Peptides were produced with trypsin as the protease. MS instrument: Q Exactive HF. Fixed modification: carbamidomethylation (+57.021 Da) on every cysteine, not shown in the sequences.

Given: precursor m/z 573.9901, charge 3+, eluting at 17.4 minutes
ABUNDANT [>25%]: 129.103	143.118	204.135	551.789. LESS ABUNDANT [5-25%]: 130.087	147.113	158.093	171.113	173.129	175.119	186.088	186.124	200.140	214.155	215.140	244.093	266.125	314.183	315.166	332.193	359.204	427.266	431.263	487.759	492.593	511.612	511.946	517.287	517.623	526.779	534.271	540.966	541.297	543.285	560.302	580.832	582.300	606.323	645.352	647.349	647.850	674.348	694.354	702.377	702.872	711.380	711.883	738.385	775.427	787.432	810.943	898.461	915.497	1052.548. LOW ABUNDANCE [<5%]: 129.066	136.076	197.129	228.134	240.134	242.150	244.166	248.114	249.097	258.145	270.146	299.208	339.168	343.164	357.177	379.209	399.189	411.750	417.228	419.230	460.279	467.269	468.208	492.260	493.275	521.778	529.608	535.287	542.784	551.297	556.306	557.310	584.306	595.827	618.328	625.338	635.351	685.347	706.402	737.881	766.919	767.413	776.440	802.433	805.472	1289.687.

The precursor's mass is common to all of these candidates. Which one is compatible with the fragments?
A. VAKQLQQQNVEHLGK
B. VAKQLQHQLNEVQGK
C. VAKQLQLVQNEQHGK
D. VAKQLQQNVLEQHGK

Candidate B: VAKQLQHQLNEVQGK. The b and y ion matches total 13 for A, 22 for B, 12 for C and 12 for D.

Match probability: 0.99
Peak assignments: 129.103 y1-H2O | 130.087 y1-NH3 | 143.118 a2 | 147.113 y1 | 171.113 b2 | 186.124 y2-H2O | 204.135 y2 | 299.208 b3 | 314.183 y3-H2O | 315.166 y3-NH3 | 332.193 y3 | 339.168 int LNE-H2O | 343.164 int NEV | 357.177 int LNE | 379.209 int LQH | 427.266 b4 | 431.263 y4 | 467.269 b8 2+ | 517.287 y13 3+ | 517.623 y13 3+ isotope | 526.779 y9 2+ | 540.966 y14 3+ | 541.297 y14 3+ isotope | 560.302 y5 | 580.832 b10 2+ | 582.300 y10-NH3 2+ | 645.352 b11 2+ | 647.349 y11 2+ | 647.850 y11 2+ isotope | 674.348 y6 | 702.377 y12-H2O 2+ | 702.872 y12-NH3 2+ | 711.380 y12 2+ | 711.883 y12 2+ isotope | 766.919 y13-NH3 2+ | 775.427 y13 2+ | 787.432 y7 | 802.433 y14-NH3 2+ | 805.472 b7 | 810.943 y14 2+ | 898.461 y8-NH3 | 915.497 y8 | 1052.548 y9 | 1289.687 b11